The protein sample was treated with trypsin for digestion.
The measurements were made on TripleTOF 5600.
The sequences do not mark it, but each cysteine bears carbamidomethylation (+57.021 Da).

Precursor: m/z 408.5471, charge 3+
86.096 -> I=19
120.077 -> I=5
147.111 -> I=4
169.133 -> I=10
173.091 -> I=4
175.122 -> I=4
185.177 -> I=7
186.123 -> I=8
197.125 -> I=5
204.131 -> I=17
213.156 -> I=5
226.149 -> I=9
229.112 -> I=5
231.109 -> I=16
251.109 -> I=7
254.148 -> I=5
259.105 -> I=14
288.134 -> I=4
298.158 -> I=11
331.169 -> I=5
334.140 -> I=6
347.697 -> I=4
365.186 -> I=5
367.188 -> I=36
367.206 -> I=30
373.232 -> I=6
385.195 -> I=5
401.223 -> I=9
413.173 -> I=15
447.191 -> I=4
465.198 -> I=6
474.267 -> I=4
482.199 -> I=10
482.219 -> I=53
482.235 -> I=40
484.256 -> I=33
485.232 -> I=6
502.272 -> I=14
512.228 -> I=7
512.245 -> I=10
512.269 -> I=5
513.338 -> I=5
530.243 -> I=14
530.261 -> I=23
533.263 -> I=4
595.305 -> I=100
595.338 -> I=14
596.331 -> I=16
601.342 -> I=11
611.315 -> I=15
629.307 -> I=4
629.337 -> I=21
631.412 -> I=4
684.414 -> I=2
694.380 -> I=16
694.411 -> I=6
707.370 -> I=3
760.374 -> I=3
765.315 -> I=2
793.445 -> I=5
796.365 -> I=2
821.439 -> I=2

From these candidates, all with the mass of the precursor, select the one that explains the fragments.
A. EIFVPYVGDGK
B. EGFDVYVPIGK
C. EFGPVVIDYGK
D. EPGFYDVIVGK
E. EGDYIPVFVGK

Best fit: C

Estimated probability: 99%
Fragment annotation:
- 86.10: immonium L/I
- 147.11: y1
- 186.12: y2-H2O
- 204.13: y2
- 254.15: internal GPV
- 259.11: b2-H2O
- 298.16: y5^2
- 334.14: b3
- 347.70: y6^2
- 465.20: y4-NH3
- 474.27: y9^2
- 482.22: y4
- 512.25: b5-H2O
- 530.26: b5
- 595.31: y5
- 611.32: b6-H2O
- 629.34: b6
- 694.38: y6
- 793.45: y7